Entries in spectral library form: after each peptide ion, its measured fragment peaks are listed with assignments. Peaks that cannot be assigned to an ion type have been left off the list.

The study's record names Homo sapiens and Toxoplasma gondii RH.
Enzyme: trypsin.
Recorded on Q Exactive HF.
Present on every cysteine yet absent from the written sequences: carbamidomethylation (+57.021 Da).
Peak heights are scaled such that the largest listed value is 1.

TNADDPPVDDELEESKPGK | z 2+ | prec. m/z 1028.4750
216.098	0.040 (b2)
301.188	0.117 (y3)
409.209	0.045 (internal DPPV)
429.283	0.024 (y4)
500.165	0.028 (b5-NH3)
516.316	0.038 (y5)
517.190	0.045 (b5)
524.236	0.048 (internal PPVDD)
645.362	0.043 (y6)
653.279	0.040 (internal PPVDDE)
721.857	0.094 (y13^2)
761.377	0.134 (y14-H2O^2)
770.382	1.000 (y14^2)
774.401	0.046 (y7)
810.368	0.048 (b8)
887.483	0.064 (y8)
1016.529	0.078 (y9)
1131.558	0.125 (y10)
1246.586	0.192 (y11)
1345.653	0.050 (y12)
1442.705	0.477 (y13)
1521.742	0.108 (y14-H2O)
1539.755	0.763 (y14)
Match confidence: near certain, 99%